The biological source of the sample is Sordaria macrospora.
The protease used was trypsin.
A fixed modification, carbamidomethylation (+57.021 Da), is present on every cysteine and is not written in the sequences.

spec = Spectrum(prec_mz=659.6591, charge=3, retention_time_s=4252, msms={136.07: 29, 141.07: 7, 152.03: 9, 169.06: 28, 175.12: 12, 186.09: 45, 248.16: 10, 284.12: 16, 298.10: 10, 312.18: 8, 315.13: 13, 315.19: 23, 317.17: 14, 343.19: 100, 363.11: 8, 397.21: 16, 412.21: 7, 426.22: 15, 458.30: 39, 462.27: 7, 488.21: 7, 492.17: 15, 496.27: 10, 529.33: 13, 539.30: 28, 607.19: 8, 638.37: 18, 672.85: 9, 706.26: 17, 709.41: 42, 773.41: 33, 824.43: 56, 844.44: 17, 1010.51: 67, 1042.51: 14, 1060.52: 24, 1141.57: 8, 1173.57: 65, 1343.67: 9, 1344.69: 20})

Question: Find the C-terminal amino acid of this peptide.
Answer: Arginine (R).

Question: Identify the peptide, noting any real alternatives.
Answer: GQEYGVGLYWDAVLNHR
Conf.: confident, 99%

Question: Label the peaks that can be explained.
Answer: 169.06 [b_2-NH3], 175.12 [y_1], 186.09 [b_2], 298.10 [b_3-NH3], 312.18 [y_2], 315.13 [b_3], 426.22 [y_3], 539.30 [y_4], 638.37 [y_5], 709.41 [y_6], 824.43 [y_7], 1010.51 [y_8], 1173.57 [y_9], 1343.67 [y_11]

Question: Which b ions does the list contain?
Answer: b2 and b3.

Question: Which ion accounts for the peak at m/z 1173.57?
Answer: The peak at m/z 1173.57 comes from y_9, that is, the last 9 residues (YWDAVLNHR), charge 1+.

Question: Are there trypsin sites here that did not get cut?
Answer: Count: 0.

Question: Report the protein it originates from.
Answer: Glycosyl hydrolase family 13 catalytic domain-containing protein (SMACR_08188, A0A8S8ZMW5), residues 112 to 128.